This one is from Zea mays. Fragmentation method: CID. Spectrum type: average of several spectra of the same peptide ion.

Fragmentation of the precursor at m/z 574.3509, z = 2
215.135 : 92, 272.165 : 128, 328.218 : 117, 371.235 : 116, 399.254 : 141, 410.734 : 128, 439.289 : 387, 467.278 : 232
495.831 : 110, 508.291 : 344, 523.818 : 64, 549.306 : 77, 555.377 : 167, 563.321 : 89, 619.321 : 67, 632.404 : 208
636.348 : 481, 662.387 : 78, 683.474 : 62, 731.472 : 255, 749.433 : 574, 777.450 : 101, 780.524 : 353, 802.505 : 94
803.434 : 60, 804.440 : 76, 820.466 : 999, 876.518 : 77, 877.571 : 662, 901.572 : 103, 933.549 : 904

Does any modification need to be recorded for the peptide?
No reportable modification.

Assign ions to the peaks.
y7: 820.466
y8: 933.549
y6: 749.433
y5: 636.348
y4: 508.291
y8++: 467.278
b4: 399.254
y2: 272.165
y7++: 410.734
b3: 328.218
y3: 371.235
b7: 777.450
b2: 215.135
b8: 876.518
y5-NH3: 619.321
y9++: 523.818
y7-NH3: 803.434

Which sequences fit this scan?
TIIALQHVPR
Confidence: 0.99

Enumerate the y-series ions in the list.
y2, y3, y4, y5, y6, y7, y8 and y9.

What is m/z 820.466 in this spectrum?
m/z 820.466 is labelled y7, which refers to the last 7 residues (ALQHVPR), charge 1+.

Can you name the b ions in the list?
b2, b3, b4, b7 and b8.